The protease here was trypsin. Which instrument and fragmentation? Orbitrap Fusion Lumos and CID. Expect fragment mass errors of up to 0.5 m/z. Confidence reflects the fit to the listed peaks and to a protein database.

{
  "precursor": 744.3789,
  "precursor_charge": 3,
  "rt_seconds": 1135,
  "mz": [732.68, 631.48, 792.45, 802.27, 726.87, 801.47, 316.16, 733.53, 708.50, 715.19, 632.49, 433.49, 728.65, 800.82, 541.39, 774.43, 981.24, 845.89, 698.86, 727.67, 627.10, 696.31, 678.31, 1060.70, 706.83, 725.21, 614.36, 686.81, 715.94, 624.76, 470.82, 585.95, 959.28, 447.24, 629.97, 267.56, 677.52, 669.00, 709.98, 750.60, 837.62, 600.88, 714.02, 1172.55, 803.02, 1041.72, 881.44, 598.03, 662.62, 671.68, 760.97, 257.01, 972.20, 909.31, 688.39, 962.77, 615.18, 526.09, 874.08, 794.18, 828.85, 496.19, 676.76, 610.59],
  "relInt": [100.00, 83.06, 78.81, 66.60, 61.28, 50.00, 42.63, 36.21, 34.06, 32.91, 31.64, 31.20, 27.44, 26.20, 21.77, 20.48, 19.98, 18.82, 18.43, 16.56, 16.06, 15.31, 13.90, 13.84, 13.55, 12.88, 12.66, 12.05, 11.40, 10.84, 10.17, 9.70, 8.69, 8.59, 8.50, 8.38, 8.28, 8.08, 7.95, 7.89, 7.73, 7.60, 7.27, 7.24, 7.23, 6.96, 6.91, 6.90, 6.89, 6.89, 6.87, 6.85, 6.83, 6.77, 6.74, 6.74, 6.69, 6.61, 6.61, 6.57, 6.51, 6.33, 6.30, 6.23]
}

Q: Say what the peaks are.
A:
y4(2+): 316.16
y2: 433.49
b6: 541.39
y4: 631.48
y4 isotope: 632.49
b15-H2O(2+): 677.52
b15(2+) or y11(2+): 686.81
b8 or y12(2+): 715.19
y5: 732.68
y5 isotope: 733.53
a9: 774.43
b17(2+): 800.82
b9 or y14(2+): 802.27
y15(2+): 845.89
y16(2+): 881.44
y18-H2O(2+): 972.20
y18(2+): 981.24
y8-H2O: 1041.72
b13: 1172.55

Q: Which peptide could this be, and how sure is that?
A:
#1 AAQQAASSSGQGQQAQTPTGK[TMT6plex], 0.99

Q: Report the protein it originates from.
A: Casein kinase I isoform alpha (CSNK1A1, P48729), residues 305 to 325.

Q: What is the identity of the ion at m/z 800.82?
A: Ion b17(2+) is the peak at m/z 800.82: the first 17 residues (AAQQAASSSGQGQQAQT), charge 2+.

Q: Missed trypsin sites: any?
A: None were missed.